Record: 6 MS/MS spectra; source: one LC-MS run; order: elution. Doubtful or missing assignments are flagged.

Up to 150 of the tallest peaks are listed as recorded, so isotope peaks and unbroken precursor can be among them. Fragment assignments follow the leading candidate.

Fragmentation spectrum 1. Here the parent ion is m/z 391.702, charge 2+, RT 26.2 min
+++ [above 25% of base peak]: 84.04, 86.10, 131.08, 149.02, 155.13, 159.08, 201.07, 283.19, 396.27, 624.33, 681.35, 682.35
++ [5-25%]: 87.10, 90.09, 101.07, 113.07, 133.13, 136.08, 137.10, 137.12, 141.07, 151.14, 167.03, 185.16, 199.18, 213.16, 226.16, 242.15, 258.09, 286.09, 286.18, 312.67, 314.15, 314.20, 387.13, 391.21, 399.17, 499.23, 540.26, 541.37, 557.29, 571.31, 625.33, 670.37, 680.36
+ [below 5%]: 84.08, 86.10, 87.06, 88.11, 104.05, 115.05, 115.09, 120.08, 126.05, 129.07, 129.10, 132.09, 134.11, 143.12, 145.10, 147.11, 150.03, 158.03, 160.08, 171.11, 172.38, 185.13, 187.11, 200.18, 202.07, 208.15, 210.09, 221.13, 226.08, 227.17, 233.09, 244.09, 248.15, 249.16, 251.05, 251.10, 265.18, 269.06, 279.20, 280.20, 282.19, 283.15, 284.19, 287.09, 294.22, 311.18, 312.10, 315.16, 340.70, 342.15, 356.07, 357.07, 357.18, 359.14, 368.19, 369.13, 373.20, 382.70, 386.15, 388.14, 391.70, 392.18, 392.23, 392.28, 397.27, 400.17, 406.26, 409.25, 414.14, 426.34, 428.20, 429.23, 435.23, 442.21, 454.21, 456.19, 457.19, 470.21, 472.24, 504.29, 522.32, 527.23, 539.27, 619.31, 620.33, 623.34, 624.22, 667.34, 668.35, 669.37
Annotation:
| m/z | ion |
|---|---|
| 155.13 | y1 +K[+8.0142] |
| 226.16 | y2 +A |
| 283.19 | y3 +G |
| 396.27 | y4 +I |
| 624.33 | y5 +C[+125.0477] |
| 312.67 | y5^2 |
| 681.35 | y6 +G |
| 159.08 | b2 +TG |
| 387.13 | b3 +C[+125.0477] |
| 137.12 | y1-H2O |
| 208.15 | y2-H2O |
| 265.18 | y3-H2O |
| 141.07 | b2-H2O |
| 369.13 | b3-H2O |
| 131.08 | a2 |
| 359.14 | a3 |
| 382.70 | parent-H2O^2 |
| 391.70 | parent^2 |
| 101.07 | internal GA-CO |
| 129.07 | internal GA |
| 143.12 | internal IG-CO |
| 171.11 | internal IG |
| 242.15 | internal IGA |
| 258.09 | internal GC[+125.0477]-CO |
| 286.09 | internal GC[+125.0477] |
| 314.15 | internal C[+125.0477]I-CO |
| 342.15 | internal C[+125.0477]I |
| 399.17 | internal GC[+125.0477]I |
| 456.19 | internal GC[+125.0477]IG |
| 470.21 | internal C[+125.0477]IGA |
| 86.10 | Imm-L/I |
| 87.10 | Imm-L/I 13C |
| 132.09 | a2 13C |
| 160.08 | b2 13C |
| 284.19 | y3 13C |
| 287.09 | internal GC[+125.0477] 13C |
| 315.16 | internal C[+125.0477]I-CO 13C |
| 397.27 | y4 13C |
| 400.17 | internal GC[+125.0477]I 13C |
| 457.19 | internal GC[+125.0477]IG 13C |
| 625.33 | y5 13C |
| 682.35 | y6 13C |
Match: TGC[+125.0477]IGAK[+8.0142] - high, 90%
Source protein: Large ribosomal subunit protein uL5 (RPL11, P62913)
Protein positions: 148-154

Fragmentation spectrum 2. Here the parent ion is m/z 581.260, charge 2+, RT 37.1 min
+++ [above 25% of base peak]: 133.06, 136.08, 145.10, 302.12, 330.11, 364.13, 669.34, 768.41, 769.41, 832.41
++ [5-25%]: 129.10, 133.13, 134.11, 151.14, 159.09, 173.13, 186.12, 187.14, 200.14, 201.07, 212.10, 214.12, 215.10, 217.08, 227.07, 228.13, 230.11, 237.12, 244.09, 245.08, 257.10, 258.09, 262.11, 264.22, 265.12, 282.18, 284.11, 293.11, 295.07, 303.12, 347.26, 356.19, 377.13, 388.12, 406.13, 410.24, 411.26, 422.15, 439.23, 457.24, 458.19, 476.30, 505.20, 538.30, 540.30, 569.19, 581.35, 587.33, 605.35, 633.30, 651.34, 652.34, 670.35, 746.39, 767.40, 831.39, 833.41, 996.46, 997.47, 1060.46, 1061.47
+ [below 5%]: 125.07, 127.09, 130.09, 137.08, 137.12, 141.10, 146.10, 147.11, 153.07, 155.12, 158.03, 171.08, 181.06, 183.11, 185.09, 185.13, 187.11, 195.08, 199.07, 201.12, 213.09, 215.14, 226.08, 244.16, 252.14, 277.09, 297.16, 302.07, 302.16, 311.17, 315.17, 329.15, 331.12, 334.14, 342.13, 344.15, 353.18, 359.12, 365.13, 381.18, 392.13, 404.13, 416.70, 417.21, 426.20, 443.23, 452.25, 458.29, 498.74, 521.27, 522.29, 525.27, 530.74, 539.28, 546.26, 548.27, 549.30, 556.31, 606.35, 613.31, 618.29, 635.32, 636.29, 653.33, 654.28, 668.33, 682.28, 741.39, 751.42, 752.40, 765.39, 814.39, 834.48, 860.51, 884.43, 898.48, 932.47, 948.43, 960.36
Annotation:
| m/z | ion |
|---|---|
| 151.14 | y1 +K[+4.0251] |
| 264.22 | y2 +L |
| 411.26 | y3 +M[+15.9949] |
| 540.30 | y4 +E |
| 669.34 | y5 +E |
| 832.41 | y6 +Y |
| 416.70 | y6^2 |
| 1060.46 | y7 +C[+125.0477] |
| 530.74 | y7^2 |
| 330.11 | b2 +TC[+125.0477] |
| 133.13 | y1-H2O |
| 134.11 | y1-NH3 |
| 347.26 | y3-CH4SO |
| 476.30 | y4-CH4SO |
| 522.29 | y4-H2O |
| 605.35 | y5-CH4SO |
| 651.34 | y5-H2O |
| 768.41 | y6-CH4SO |
| 814.39 | y6-H2O |
| 498.74 | y7-CH4SO^2 |
| 302.12 | a2 |
| 388.12 | internal EEM[+15.9949]-H2O |
| 406.13 | internal EEM[+15.9949] |
| 569.19 | internal YEEM[+15.9949] |
| 136.08 | Imm-Y |
| 137.08 | Imm-Y 13C |
| 303.12 | a2 13C |
| 331.12 | b2 13C |
| 606.35 | y5-CH4SO 13C |
| 670.35 | y5 13C |
| 769.41 | y6-CH4SO 13C |
| 833.41 | y6 13C |
| 1061.47 | y7 13C |
Match: TC[+125.0477]YEEM[+15.9949]LK[+4.0251] - high, 90%
Source protein: RING finger and CHY zinc finger domain-containing protein 1 (RCHY1, Q96PM5)
Protein positions: 171-178

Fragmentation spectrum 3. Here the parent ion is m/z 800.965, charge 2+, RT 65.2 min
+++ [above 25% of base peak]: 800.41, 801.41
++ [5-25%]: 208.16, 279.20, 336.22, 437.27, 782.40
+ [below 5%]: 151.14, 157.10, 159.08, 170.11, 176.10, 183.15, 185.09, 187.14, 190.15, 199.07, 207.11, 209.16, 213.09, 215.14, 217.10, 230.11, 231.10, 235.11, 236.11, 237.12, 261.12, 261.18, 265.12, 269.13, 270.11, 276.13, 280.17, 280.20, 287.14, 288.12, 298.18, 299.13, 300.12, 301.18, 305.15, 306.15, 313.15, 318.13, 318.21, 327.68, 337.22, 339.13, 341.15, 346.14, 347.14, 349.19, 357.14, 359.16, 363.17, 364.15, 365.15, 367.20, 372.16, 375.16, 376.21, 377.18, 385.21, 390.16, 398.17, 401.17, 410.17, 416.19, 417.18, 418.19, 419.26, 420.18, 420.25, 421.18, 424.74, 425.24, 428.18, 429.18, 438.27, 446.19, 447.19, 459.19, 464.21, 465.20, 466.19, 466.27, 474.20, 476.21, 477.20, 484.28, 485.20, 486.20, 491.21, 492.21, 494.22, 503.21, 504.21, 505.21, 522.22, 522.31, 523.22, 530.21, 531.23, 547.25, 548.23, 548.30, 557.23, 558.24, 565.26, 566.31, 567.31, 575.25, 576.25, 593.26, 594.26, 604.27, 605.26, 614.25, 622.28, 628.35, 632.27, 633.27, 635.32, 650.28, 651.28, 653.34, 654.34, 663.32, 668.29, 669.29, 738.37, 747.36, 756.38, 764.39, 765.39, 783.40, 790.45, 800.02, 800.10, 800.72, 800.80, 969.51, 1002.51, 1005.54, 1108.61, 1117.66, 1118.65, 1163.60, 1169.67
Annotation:
| m/z | ion |
|---|---|
| 151.14 | y1 +K[Label:2H(4)] |
| 208.16 | y2 +G |
| 1117.66 | y12 |
| 185.09 | b2 +SP |
| 298.18 | b3 +I |
| 385.21 | b4 +S |
| 484.28 | b5 +V |
| 782.40 | b9 |
| 190.15 | y2-H2O |
| 280.17 | b3-H2O |
| 367.20 | b4-H2O |
| 466.27 | b5-H2O |
| 764.39 | b9-H2O |
| 157.10 | a2 |
| 209.16 | y2 13C |
| 783.40 | b9 13C |
| 1118.65 | y12 13C |
Match: SPISVPGGSALISNLGK[Label:2H(4)] - low, 40%

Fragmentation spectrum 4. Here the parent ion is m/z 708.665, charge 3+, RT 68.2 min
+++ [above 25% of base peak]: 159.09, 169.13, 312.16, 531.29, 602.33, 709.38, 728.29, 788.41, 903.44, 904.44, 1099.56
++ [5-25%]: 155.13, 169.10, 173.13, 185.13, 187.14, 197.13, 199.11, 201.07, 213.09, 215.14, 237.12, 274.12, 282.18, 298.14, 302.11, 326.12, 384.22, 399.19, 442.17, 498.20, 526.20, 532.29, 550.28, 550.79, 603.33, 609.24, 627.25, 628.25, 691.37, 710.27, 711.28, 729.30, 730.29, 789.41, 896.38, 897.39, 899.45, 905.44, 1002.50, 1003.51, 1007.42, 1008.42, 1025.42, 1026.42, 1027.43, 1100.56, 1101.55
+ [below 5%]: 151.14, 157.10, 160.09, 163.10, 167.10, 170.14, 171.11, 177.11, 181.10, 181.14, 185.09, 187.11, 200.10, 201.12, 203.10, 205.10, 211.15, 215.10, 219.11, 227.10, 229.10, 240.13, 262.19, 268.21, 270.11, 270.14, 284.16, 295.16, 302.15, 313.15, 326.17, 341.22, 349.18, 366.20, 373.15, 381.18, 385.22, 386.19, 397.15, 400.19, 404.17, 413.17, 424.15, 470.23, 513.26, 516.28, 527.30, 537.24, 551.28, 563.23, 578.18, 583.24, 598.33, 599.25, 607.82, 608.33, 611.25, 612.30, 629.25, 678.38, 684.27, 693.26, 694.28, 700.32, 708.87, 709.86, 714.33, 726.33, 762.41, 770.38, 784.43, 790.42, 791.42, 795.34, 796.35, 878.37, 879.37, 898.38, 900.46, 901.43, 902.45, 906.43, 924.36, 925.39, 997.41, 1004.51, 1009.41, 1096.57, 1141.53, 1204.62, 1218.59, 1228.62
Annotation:
| m/z | ion |
|---|---|
| 185.13 | y1 +R[+10.0083] |
| 157.10 | y2^2 +Q |
| 384.22 | y3 +A |
| 531.29 | y4 +F |
| 602.33 | y5 +A |
| 788.41 | y6 +W |
| 903.44 | y7 +D |
| 1002.50 | y8 +V |
| 1099.56 | y9 +P |
| 550.28 | y9^2 |
| 199.11 | b2 +TP |
| 498.20 | b4 +C[+125.0477]A |
| 627.25 | b5 +E |
| 728.29 | b6 +T |
| 896.38 | b8 +PA |
| 1025.42 | b9 +E |
| 386.19 | y6-NH3^2 |
| 181.10 | b2-H2O |
| 878.37 | b8-H2O |
| 1007.42 | b9-H2O |
| 171.11 | a2 |
| 599.25 | a5 |
| 169.10 | internal PA |
| 169.13 | internal PV-CO |
| 187.11 | internal VD-CO |
| 197.13 | internal PV |
| 200.10 | internal AQ |
| 215.10 | internal VD |
| 219.11 | internal AF |
| 227.10 | internal EP |
| 270.14 | internal TPA |
| 274.12 | internal DW-CO |
| 298.14 | internal PAE |
| 302.11 | internal DW |
| 312.16 | internal PVD |
| 326.12 | internal PC[+125.0477] |
| 326.17 | internal EPV |
| 397.15 | internal PC[+125.0477]A |
| 399.19 | internal AETP |
| 526.20 | internal PC[+125.0477]AE |
| 159.09 | Imm-W |
| 160.09 | Imm-W 13C |
| 170.14 | internal PV-CO 13C |
| 400.19 | internal AETP 13C |
| 532.29 | y4 13C |
| 550.79 | y9^2 13C |
| 551.28 | y9^2 13C2 |
| 603.33 | y5 13C |
| 628.25 | b5 13C |
| 629.25 | b5 13C2 |
| 729.30 | b6 13C |
| 789.41 | y6 13C |
| 790.42 | y6 13C2 |
| 791.42 | y6 13C3 |
| 879.37 | b8-H2O 13C |
| 897.39 | b8 13C |
| 898.38 | b8 13C2 |
| 904.44 | y7 13C |
| 1003.51 | y8 13C |
| 1004.51 | y8 13C2 |
| 1008.42 | b9-H2O 13C |
| 1026.42 | b9 13C |
| 1027.43 | b9 13C2 |
| 1100.56 | y9 13C |
Match: TPC[+125.0477]AETPAEPVDWAFAQR[+10.0083] - high, 90%
Source protein: Kinesin-like protein KIF1A (KIF1A, Q12756)
Protein positions: 607-624

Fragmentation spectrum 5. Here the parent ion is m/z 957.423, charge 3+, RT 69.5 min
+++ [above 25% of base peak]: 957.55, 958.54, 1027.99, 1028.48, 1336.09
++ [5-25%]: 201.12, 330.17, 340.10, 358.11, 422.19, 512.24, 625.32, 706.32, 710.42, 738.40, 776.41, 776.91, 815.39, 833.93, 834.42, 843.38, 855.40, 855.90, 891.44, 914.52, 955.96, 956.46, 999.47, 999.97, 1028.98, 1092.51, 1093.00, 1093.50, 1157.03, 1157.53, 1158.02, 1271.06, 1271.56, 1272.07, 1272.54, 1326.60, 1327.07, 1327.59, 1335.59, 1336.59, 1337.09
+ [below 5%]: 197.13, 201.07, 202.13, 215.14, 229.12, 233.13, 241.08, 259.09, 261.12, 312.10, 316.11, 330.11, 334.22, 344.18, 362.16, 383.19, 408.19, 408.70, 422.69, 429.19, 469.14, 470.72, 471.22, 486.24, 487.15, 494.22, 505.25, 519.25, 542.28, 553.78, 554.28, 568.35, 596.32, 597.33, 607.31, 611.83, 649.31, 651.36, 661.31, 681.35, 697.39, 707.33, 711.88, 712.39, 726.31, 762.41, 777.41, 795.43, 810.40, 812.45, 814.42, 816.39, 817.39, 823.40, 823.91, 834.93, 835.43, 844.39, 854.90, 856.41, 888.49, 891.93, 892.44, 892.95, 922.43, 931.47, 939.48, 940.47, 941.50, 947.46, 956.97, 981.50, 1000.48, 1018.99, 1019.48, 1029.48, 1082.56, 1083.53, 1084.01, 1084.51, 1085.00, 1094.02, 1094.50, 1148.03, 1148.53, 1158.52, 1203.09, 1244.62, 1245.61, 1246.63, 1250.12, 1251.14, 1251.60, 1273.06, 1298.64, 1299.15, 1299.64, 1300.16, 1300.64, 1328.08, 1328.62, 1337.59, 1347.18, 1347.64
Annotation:
| m/z | ion |
|---|---|
| 568.35 | y5 |
| 697.39 | y6 +E |
| 611.83 | y10^2 |
| 711.88 | y12^2 +SL |
| 776.41 | y13^2 +E |
| 833.93 | y14^2 +D |
| 891.44 | y15^2 +D |
| 999.47 | y17^2 +SE |
| 1027.99 | y18^2 +G |
| 1092.51 | y19^2 +E |
| 1157.03 | y20^2 +E |
| 1271.06 | y21^2 +C[+125.0477] |
| 1335.59 | y22^2 +E |
| 201.12 | b2 +TV |
| 330.17 | b3 +E |
| 947.46 | y16-NH3^2 |
| 1018.99 | y18-H2O^2 |
| 1019.48 | y18-NH3^2 |
| 1084.01 | y19-NH3^2 |
| 1148.03 | y20-H2O^2 |
| 1148.53 | y20-NH3^2 |
| 1327.07 | y22-NH3^2 |
| 229.12 | internal VE |
| 241.08 | internal EE-H2O |
| 259.09 | internal EE |
| 316.11 | internal EEG |
| 330.11 | internal EC[+125.0477]-CO |
| 340.10 | internal EC[+125.0477]-H2O |
| 358.11 | internal EC[+125.0477] |
| 469.14 | internal EC[+125.0477]E-H2O |
| 487.15 | internal EC[+125.0477]E |
| 202.13 | b2 13C |
| 712.39 | y12^2 13C |
| 776.91 | y13^2 13C |
| 777.41 | y13^2 13C2 |
| 834.42 | y14^2 13C |
| 834.93 | y14^2 13C2 |
| 835.43 | y14^2 13C3 |
| 999.97 | y17^2 13C |
| 1000.48 | y17^2 13C2 |
| 1028.48 | y18^2 13C |
| 1028.98 | y18^2 13C2 |
| 1029.48 | y18^2 13C3 |
| 1084.51 | y19-NH3^2 13C |
| 1093.00 | y19^2 13C |
| 1093.50 | y19^2 13C2 |
| 1157.53 | y20^2 13C |
| 1158.02 | y20^2 13C2 |
| 1158.52 | y20^2 13C3 |
| 1271.56 | y21^2 13C |
| 1272.07 | y21^2 13C2 |
| 1336.09 | y22^2 13C |
| 1336.59 | y22^2 13C2 |
| 1337.09 | y22^2 13C3 |
Match: TVEC[+125.0477]EEGSEDDESLR[+10.0083]EMVELAAQR[+10.0083] - high, 90%
Source protein: Cleavage and polyadenylation specificity factor subunit 3 (CPSF3, Q9UKF6)
Protein positions: 652-675

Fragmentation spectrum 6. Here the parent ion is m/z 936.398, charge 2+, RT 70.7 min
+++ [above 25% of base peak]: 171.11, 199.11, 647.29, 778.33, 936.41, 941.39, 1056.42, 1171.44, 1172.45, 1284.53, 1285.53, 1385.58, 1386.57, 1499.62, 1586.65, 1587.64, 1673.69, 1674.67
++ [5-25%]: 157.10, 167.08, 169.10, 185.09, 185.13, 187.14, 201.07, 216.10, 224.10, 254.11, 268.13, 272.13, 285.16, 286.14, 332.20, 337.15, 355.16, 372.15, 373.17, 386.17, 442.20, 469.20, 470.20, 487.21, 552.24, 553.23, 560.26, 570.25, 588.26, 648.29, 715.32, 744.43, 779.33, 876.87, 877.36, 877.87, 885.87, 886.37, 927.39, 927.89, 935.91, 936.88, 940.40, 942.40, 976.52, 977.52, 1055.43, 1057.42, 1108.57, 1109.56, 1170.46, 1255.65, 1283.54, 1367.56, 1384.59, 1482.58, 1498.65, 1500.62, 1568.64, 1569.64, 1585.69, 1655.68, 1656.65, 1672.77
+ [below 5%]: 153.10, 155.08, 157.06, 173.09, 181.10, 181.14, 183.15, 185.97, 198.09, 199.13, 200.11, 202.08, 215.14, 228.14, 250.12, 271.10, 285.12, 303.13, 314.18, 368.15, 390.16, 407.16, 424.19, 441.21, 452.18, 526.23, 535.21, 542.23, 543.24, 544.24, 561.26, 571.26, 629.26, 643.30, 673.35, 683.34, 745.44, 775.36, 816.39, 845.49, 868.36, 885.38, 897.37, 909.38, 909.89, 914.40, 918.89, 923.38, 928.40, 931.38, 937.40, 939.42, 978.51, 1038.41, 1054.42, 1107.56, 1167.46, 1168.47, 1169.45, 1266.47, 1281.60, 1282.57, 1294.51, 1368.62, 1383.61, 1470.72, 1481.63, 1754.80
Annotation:
| m/z | ion |
|---|---|
| 185.13 | y1 +R[+10.0083] |
| 332.20 | y2 +F |
| 560.26 | y3 +C[+125.0477] |
| 647.29 | y4 +S |
| 778.33 | y5 +M |
| 941.39 | y6 +Y |
| 1056.42 | y7 +D |
| 1171.44 | y8 +D |
| 1284.53 | y9 +L |
| 1385.58 | y10 +T |
| 1499.62 | y11 +N |
| 1586.65 | y12 +S |
| 1673.69 | y13 +S |
| 885.87 | y14^2 +P |
| 199.11 | b2 +TP |
| 286.14 | b3 +S |
| 373.17 | b4 +S |
| 487.21 | b5 +N |
| 588.26 | b6 +T |
| 923.38 | y6-H2O |
| 1038.41 | y7-H2O |
| 1367.56 | y10-H2O |
| 1482.58 | y11-NH3 |
| 1568.64 | y12-H2O |
| 1569.64 | y12-NH3 |
| 1655.68 | y13-H2O |
| 1656.65 | y13-NH3 |
| 876.87 | y14-H2O^2 |
| 877.36 | y14-NH3^2 |
| 181.10 | b2-H2O |
| 268.13 | b3-H2O |
| 355.16 | b4-H2O |
| 469.20 | b5-H2O |
| 570.25 | b6-H2O |
| 683.34 | b7-H2O |
| 1294.51 | b12-H2O |
| 171.11 | a2 |
| 927.39 | parent-H2O^2 |
| 157.10 | internal PS-CO |
| 167.08 | internal PS-H2O |
| 185.09 | internal PS |
| 187.14 | internal TL-CO |
| 198.09 | internal NT-H2O |
| 202.08 | internal SN |
| 215.14 | internal TL |
| 216.10 | internal NT |
| 254.11 | internal PSS-H2O |
| 272.13 | internal PSS |
| 285.12 | internal SNT-H2O |
| 303.13 | internal SNT |
| 386.17 | internal PSSN |
| 390.16 | internal SSNT |
| 200.11 | b2 13C |
| 561.26 | y3 13C |
| 571.26 | b6-H2O 13C |
| 648.29 | y4 13C |
| 779.33 | y5 13C |
| 877.87 | y14-NH3^2 13C |
| 886.37 | y14^2 13C |
| 927.89 | parent-H2O^2 13C |
| 928.40 | parent-H2O^2 13C2 |
| 942.40 | y6 13C |
| 1057.42 | y7 13C |
| 1172.45 | y8 13C |
| 1285.53 | y9 13C |
| 1386.57 | y10 13C |
| 1500.62 | y11 13C |
| 1587.64 | y12 13C |
Match: TPSSNTLDDYMSC[+125.0477]FR[+10.0083] - high, 90%
Source protein: Dual specificity protein kinase TTK (TTK, P33981)
Protein positions: 453-467

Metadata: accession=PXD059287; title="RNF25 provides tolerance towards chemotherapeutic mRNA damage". Sampled organism(s): Homo sapiens. The protease here was trypsin. Data were collected with HCD fragmentation on Q Exactive Plus.